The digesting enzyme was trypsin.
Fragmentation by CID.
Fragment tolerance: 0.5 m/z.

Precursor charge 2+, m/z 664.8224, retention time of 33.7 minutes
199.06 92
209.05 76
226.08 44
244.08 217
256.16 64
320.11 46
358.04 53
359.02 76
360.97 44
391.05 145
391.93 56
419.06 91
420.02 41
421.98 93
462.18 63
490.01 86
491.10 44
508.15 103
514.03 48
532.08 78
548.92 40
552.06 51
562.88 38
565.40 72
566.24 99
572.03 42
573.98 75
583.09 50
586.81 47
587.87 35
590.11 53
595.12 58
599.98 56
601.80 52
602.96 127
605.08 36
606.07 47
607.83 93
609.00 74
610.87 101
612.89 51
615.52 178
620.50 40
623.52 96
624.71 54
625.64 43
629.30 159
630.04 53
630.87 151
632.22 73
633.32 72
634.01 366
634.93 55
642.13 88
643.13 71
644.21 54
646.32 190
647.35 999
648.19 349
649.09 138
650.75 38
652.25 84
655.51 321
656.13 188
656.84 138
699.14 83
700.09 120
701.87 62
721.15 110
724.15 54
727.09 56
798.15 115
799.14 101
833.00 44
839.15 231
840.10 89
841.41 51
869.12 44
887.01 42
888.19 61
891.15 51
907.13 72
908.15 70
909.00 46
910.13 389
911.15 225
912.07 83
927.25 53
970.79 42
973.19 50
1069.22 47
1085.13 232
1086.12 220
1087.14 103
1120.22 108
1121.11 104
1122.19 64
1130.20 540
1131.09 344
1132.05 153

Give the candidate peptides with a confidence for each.
VVGYADTYTDPK
Confidence: 0.99

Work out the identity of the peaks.
199.06 = b2, 244.08 = y2, 359.02 = y3, 391.05 = a4, 419.06 = b4, 462.18 = a5, 490.01 = b5, 655.51 = parent-H2O++, 724.15 = y6, 839.15 = y7, 840.10 = y7 isotope, 869.12 = b8, 910.13 = y8, 911.15 = y8 isotope, 1085.13 = b10, 1130.20 = y10, 1131.09 = y10 isotope